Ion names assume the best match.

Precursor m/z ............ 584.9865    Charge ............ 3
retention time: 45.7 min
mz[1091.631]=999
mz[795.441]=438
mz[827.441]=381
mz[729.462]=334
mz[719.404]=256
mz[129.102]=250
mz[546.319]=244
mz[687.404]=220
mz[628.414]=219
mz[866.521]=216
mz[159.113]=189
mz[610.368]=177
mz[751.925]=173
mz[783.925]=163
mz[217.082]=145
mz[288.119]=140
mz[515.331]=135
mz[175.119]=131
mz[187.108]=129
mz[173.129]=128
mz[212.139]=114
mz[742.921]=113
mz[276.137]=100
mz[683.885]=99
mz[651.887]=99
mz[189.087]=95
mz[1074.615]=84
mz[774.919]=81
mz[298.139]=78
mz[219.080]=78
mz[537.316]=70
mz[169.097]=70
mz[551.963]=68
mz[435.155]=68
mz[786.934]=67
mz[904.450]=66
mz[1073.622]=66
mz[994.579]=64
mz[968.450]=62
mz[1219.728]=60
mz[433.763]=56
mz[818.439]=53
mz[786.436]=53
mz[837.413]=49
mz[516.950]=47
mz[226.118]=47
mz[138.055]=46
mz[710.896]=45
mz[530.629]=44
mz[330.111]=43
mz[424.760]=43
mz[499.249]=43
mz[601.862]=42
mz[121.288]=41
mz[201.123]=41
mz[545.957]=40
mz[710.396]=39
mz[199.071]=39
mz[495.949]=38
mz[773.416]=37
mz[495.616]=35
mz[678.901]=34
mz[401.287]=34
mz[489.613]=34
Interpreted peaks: 159.113 a2, 169.097 b2-H2O, 175.119 y1, 187.108 b2, 189.087 internal SE-CO, 199.071 internal SE-H2O, 217.082 internal SE, 219.080 internal AM(ox), 226.118 internal PQ, 276.137 internal M(ox)K, 288.119 internal SEA, 298.139 b3-H2O, 401.287 y3, 424.760 y7-H2O^2+, 433.763 y7^2+, 435.155 internal SEAM(ox), 515.331 y4, 537.316 y9-H2O^2+, 546.319 y9^2+, 551.963 y14^3+, 610.368 y10^2+, 628.414 y5, 651.887 y11-CH4SO^2+, 683.885 y11^2+, 687.404 y12-CH4SO^2+, 710.396 y12-H2O^2+, 710.896 y12-NH3^2+, 719.404 y12^2+, 729.462 y6, 751.925 y13-CH4SO^2+, 774.919 y13-H2O^2+, 783.925 y13^2+, 795.441 y14-CH4SO^2+, 818.439 y14-H2O^2+, 827.441 y14^2+, 866.521 y7, 994.579 y8, 1073.622 y9-H2O, 1074.615 y9-NH3, 1091.631 y9, 1219.728 y10
Candidate: VSEAM(ox)KPQHTLNLLR
ID confidence: 99%
Modifications: oxidation on M5; Theoretical neutral mass: 1751.9352 Da; Explained intensity: 81%; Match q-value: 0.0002; Protein: Exo-1,4-beta glucosidase (PBR_0352, D8DY03); Residues whose order the peaks leave open: none

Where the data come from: organism=Segatella baroniae B14. Conditions of this sample: strain: B14; material: cells; medium: M2-B. The peptides come from proteins digested with trypsin. Setup: Q Exactive HF, HCD.